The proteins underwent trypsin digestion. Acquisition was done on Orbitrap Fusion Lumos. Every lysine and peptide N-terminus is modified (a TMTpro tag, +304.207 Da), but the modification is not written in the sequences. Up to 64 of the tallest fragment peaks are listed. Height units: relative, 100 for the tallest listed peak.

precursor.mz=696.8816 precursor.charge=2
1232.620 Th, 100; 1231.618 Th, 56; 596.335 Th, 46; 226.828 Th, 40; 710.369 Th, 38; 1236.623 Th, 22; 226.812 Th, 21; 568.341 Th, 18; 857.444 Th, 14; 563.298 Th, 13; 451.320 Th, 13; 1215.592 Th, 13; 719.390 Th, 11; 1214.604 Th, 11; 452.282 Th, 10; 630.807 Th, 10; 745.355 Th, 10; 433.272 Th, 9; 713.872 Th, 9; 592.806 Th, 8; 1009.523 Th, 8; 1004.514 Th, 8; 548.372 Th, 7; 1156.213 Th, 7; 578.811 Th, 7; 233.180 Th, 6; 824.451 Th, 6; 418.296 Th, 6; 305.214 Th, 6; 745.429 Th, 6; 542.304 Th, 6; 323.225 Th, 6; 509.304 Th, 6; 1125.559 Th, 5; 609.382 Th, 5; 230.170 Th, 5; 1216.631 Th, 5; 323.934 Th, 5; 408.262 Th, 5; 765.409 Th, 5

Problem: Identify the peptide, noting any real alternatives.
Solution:
  QYNFFLTR | 0.98

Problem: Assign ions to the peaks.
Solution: 305.214 [cleaved tag], 433.272 [b1], 568.341 [a2], 596.335 [b2], 857.444 [b4], 1004.514 [b5]

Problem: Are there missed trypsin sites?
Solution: Missed cleavages: none.

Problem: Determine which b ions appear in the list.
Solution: b1, b2, b4 and b5.

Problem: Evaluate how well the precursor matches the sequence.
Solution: From the calculated m/z, 696.8834, an error of -2.6 ppm follows.

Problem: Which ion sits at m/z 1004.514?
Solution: m/z 1004.514 is due to b5, that is, the first 5 residues (QYNFF), charge 1+.